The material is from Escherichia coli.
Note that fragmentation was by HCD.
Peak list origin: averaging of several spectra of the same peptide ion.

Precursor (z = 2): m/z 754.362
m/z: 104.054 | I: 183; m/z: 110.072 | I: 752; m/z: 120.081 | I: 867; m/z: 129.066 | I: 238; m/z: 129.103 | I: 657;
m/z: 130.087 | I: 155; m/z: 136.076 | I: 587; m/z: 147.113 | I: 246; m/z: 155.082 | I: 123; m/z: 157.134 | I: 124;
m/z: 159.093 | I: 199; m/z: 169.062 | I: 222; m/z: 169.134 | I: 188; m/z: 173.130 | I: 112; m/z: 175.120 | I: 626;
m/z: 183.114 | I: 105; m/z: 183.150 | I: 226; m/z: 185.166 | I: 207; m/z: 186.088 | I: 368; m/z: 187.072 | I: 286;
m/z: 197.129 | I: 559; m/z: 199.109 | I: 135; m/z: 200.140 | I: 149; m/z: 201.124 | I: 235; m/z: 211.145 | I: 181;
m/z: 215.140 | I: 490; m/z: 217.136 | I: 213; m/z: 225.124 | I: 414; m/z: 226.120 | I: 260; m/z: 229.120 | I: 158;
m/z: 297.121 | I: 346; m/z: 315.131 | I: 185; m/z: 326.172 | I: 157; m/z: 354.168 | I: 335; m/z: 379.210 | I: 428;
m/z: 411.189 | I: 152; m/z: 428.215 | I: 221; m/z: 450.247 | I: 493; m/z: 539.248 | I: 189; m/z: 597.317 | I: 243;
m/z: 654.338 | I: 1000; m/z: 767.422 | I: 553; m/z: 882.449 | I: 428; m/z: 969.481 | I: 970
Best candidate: Q[Gln->pyro-Glu]LEGQSDLGFAGFR
Reliability: 0.99
Modifications: cyclisation to pyroglutamate on Q1 | Elemental formula: C67H98N18O22 | Explained intensity: 65% | Protein match: Glucans biosynthesis protein D (mdoD, P40120) | Residues: 149-162 | Taxon: Escherichia coli | Order taken from the database: Q1-L2, G12-F13
Interpreted peaks: imm F (120.081) | internal AG (129.066) | internal EG-H2O (169.062) | y(1) (175.120) | internal GQ (186.088) | internal EG (187.072) | a(2) (197.129) | internal DL-CO (201.124) | b(2) (225.124) | internal DL (229.120) | internal EGQ-H2O (297.121) | internal EGQ (315.131) | a(3) (326.172) | b(3) (354.168) | y(3) (379.210) | b(4) (411.189) | internal LEGQ (428.215) | y(4) (450.247) | b(5) (539.248) | y(5) (597.317) | y(6) (654.338) | y(7) (767.422) | y(8) (882.449) | y(9) (969.481)